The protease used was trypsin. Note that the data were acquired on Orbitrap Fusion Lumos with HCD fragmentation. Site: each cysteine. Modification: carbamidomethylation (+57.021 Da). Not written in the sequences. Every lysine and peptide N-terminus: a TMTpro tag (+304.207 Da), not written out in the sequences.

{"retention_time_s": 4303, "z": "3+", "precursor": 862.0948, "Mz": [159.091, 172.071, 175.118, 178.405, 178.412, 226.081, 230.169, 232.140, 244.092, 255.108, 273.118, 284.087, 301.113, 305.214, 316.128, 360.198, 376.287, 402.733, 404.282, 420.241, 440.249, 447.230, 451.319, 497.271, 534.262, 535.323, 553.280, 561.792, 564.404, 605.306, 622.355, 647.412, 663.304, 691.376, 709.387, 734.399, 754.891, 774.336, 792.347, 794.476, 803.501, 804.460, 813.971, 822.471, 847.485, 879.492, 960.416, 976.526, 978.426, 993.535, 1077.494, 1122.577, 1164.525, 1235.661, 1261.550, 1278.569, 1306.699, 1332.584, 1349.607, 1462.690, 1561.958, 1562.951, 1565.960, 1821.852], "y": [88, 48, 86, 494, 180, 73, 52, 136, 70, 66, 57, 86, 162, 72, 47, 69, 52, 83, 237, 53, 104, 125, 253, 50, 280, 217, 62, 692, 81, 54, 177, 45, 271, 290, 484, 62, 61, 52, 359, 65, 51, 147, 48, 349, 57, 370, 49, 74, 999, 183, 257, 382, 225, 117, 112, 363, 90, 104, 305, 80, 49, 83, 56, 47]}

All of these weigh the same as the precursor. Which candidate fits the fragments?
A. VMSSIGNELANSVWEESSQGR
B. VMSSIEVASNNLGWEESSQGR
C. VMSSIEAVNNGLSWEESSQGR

Pick A, VMSSIGNELANSVWEESSQGR. Matched b and y ions: 23 for A, 13 for B and 15 for C.

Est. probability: 0.99
Assignments: 159.091 imm(W), 172.071 int(GN), 175.118 y1, 226.081 int(NE-H2O), 232.140 y2, 244.092 int(NE), 255.108 int(ANS-H2O), 273.118 int(ANS), 301.113 int(GNE), 305.214 tag ion, 316.128 int(WE), 360.198 y3, 376.287 a1, 404.282 b1, 447.230 y4, 534.262 y5, 535.323 b2, 622.355 b3, 663.304 y6, 691.376 b4-H2O, 709.387 b4, 774.336 y7-H2O, 792.347 y7, 794.476 a5, 804.460 b5-H2O, 822.471 b5, 879.492 b6, 960.416 y8-H2O, 978.426 y8, 993.535 b7, 1077.494 y9, 1122.577 b8, 1164.525 y10, 1235.661 b9, 1261.550 y11-NH3, 1278.569 y11, 1306.699 b10, 1332.584 y12-NH3, 1349.607 y12, 1462.690 y13